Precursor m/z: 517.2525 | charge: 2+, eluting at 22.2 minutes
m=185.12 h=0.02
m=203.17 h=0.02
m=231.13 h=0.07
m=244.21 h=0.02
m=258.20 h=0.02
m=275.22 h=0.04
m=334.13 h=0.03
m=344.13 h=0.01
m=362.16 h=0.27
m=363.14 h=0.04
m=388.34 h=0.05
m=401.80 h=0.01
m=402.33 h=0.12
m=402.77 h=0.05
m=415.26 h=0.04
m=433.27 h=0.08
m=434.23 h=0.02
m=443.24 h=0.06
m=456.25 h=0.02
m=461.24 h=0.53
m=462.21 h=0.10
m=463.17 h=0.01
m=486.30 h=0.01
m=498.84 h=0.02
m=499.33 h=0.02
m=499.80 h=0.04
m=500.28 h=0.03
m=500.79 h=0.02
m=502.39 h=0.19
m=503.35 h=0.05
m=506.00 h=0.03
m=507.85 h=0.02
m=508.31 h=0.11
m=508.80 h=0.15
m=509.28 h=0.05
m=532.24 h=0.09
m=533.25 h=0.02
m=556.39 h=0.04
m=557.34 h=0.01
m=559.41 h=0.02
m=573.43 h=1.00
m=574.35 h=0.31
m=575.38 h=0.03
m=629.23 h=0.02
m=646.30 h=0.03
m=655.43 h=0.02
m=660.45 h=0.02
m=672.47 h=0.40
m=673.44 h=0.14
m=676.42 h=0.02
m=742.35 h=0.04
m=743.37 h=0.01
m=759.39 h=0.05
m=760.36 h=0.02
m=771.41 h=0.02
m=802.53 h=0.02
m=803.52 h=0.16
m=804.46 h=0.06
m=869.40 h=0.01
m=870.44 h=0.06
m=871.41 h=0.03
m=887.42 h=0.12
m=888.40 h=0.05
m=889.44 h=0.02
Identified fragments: y(2) +QK 275.22, y(3) +L 388.34, y(4) +N 502.39, y(5) +A 573.43, y(6) +V 672.47, y(7) +M 803.52, y(7)^2 402.33, b(2) +DD 231.13, b(3) +M 362.16, b(4) +V 461.24, b(5) +A 532.24, b(6) +N 646.30, b(7) +L 759.39, b(8) +Q 887.42, y(5)-17 556.39, b(4)-18 443.24, b(7)-17 742.35, b(8)-17 870.44, a(2) 203.17, a(3) 334.13, a(4) 433.27, parent-18^2 508.31, b(3) 13C 363.14, b(4) 13C 462.21, y(4) 13C 503.35, b(5) 13C 533.25, y(5)-17 13C 557.34, y(5) 13C 574.35, y(6) 13C 673.44, b(7)-17 13C 743.37, b(7) 13C 760.36, y(7) 13C 804.46, b(8)-17 13C 871.41, b(8) 13C 888.40
First choice: DDMVANLQK, probability 99%
Modified residues: none
Elemental formula: C42H72N12O16S
Error: -0.5 ppm
Cleavages seen: 7 of 8
Protein match: Glutamine synthetase (Blon_1893, B7GTQ8)
Measured neutral mass: 1032.490 Da

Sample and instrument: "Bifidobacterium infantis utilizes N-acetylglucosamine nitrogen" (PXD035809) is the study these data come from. The study's record names Bifidobacterium longum subsp. infantis and Bifidobacterium longum subsp. infantis ATCC 15697 = JCM 1222 = DSM 20088. Recorded for this sample: strain: ATCC 15697 (UMA 272); material: cells; medium: modified MRS with L-cysteine 0.03% only; time: mid-exponential phase. Digestion: trypsin. The mass spectrometer used for acquisition was Orbitrap Fusion. The fragment scans are low resolution (about ±0.5 m/z).